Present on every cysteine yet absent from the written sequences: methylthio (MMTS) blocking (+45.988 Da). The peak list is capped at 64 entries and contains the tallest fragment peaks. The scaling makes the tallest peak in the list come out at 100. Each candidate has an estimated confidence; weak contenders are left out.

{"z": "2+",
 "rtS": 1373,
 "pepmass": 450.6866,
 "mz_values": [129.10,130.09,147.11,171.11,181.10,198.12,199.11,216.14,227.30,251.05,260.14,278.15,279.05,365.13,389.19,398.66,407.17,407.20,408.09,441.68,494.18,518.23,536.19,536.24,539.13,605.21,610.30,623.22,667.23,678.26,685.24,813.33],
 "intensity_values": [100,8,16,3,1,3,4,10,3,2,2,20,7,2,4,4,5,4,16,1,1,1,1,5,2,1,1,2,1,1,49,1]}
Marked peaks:
147.11 y1+ +K
278.15 y2+ +M
407.20 y3+ +E
536.24 y4+ +E
685.24 y5+ +C
813.33 y6+ +K
407.17 y6++
216.14 b2+ +SK
365.13 b3+ +C
494.18 b4+ +E
623.22 b5+ +E
129.10 y1-H2O+
130.09 y1-NH3+
260.14 y2-H2O+
389.19 y3-H2O+
518.23 y4-H2O+
667.23 y5-H2O+
398.66 y6-NH3++
198.12 b2-H2O+
199.11 b2-NH3+
605.21 b5-H2O+
441.68 precursor-H2O++
251.05 internal-CE-CO
279.05 internal-CE
408.09 internal-CEE
536.19 internal-KCEE
539.13 internal-CEEM
Leading candidate: SKCEEMK - very strong
Formula: C34H61N9O13S3
Monoisotopic mass: 899.3551 Da
Intensity explained: 97%
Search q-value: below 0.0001
Measured neutral mass: 899.359 Da

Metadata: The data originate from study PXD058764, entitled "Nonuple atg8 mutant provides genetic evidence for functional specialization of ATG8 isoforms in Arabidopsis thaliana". This one is from Arabidopsis thaliana. Protein digestion was performed with trypsin. The peptide ions were fragmented by HCD; the mass spectrometer was Orbitrap Exploris 480.